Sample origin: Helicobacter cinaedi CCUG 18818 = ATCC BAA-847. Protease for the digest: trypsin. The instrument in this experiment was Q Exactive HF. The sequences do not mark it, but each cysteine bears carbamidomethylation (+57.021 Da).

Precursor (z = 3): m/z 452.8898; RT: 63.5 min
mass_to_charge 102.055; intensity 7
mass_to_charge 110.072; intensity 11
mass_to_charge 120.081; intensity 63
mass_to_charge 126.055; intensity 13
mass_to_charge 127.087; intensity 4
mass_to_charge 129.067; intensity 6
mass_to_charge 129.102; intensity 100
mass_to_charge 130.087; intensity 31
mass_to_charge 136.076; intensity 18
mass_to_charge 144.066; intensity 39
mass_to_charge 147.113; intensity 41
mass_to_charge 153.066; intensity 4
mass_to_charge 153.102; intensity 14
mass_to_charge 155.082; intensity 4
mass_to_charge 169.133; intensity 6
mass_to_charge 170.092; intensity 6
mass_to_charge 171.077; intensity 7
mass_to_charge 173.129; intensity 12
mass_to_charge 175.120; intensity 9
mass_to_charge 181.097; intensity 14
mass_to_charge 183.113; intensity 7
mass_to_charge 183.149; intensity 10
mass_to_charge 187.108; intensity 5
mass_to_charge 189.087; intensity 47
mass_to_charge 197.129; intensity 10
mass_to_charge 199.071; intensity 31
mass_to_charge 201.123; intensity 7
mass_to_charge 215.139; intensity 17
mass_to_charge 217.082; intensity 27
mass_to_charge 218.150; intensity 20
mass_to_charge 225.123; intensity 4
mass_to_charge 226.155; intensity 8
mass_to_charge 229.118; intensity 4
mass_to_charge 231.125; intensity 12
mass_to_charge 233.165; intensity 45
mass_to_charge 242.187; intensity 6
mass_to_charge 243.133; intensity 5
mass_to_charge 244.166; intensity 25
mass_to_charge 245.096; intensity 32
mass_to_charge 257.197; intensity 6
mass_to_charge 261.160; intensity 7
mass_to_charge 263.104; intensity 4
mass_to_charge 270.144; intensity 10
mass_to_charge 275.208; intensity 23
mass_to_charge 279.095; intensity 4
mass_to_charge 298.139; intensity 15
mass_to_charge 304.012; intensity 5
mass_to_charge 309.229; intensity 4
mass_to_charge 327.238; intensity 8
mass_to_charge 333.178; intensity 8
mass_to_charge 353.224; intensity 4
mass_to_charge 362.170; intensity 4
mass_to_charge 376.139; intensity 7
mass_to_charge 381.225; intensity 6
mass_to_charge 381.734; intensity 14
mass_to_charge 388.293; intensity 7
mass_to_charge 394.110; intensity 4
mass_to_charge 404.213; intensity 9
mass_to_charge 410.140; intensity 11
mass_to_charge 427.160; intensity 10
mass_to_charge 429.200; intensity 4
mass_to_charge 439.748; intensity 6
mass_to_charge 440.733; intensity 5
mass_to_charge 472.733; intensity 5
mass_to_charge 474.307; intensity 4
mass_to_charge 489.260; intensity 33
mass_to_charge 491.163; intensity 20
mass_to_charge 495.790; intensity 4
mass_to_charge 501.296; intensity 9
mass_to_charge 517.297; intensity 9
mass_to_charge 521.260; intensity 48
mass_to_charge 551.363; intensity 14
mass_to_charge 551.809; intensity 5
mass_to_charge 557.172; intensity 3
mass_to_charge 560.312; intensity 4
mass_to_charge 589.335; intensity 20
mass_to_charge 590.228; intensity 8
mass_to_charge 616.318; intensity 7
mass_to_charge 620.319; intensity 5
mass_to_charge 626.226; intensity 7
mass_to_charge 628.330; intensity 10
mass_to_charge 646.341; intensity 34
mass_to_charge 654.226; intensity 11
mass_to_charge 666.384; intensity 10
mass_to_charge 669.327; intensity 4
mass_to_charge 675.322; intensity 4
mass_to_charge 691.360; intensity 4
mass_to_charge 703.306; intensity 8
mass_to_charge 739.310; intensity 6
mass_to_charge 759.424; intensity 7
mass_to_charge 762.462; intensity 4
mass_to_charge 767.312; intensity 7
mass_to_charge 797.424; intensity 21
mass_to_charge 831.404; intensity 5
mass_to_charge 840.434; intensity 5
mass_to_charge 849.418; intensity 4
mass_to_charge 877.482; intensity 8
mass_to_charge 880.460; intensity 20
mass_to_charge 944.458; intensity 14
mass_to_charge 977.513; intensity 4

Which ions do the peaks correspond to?
147.113: y1 +K; 275.208: y2 +K; 388.293: y3 +L; 666.384: y5 +DY; 797.424: y6 +M; 944.458: y7 +M[+15.9949]; 472.733: y7++; 521.260: y8++ +P; 217.082: b2 +DT; 129.102: y1-H2O; 130.087: y1-NH3; 257.197: y2-H2O; 880.460: y7-CH4SO; 440.733: y7-CH4SO++; 977.513: y8-CH4SO; 489.260: y8-CH4SO++; 199.071: b2-H2O; 298.139: b3-H2O; 189.087: a2; 376.139: internal-PM[+15.9949]M; 394.110: internal-M[+15.9949]MD; 410.140: internal-MDY; 491.163: internal-PM[+15.9949]MD; 557.172: internal-M[+15.9949]MDY; 654.226: internal-PM[+15.9949]MDY; 767.312: internal-PM[+15.9949]MDYL; 136.076: immonium Y

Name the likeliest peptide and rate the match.
DTVPM[+15.9949]MDYLKK (prob. 98%)

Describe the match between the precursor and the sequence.
The mass error is +0.8 ppm, as the calculated m/z is 452.8894.

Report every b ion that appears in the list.
b2.